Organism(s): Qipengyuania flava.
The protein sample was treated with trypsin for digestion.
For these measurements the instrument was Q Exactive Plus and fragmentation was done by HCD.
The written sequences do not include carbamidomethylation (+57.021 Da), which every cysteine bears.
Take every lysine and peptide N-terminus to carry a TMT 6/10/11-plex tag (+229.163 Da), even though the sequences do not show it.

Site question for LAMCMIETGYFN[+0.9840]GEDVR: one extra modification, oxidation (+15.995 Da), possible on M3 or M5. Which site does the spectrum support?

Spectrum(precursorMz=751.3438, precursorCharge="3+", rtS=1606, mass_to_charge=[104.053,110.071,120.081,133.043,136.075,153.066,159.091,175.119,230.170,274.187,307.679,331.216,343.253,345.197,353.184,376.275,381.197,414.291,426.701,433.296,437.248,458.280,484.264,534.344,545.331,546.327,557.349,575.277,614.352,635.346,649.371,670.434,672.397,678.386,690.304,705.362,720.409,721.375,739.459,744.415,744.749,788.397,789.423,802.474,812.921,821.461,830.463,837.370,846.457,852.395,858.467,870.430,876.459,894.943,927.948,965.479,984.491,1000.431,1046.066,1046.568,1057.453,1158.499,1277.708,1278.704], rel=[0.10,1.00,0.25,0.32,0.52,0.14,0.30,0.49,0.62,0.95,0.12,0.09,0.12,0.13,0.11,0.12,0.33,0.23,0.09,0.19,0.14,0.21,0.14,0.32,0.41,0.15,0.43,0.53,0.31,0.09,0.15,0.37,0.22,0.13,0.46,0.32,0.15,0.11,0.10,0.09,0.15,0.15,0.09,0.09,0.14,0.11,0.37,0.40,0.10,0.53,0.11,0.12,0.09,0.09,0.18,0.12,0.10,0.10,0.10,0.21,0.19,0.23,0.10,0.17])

The modified site is M5, giving LAMCM[+15.9949]IETGYFN[+0.9840]GEDVR. Evidence: b_3 at 545.331 and b_4 at 705.362. Fits M5. Does not fit M3.

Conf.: 0.99
Fragment ions: 175.119 [y_1], 274.187 [y_2], 575.277 [y_5], 690.304 [y_6], 837.370 [y_7], 1000.431 [y_8], 1057.453 [y_9], 1158.499 [y_10], 343.253 [b_1], 414.291 [b_2], 545.331 [b_3], 705.362 [b_4], 852.395 [b_5], 965.479 [b_6], 788.397 [b_5-CH4SO], 104.053 [immonium M], 120.081 [immonium F], 133.043 [immonium C(cam)], 136.075 [immonium Y], 230.170 [cleaved tag]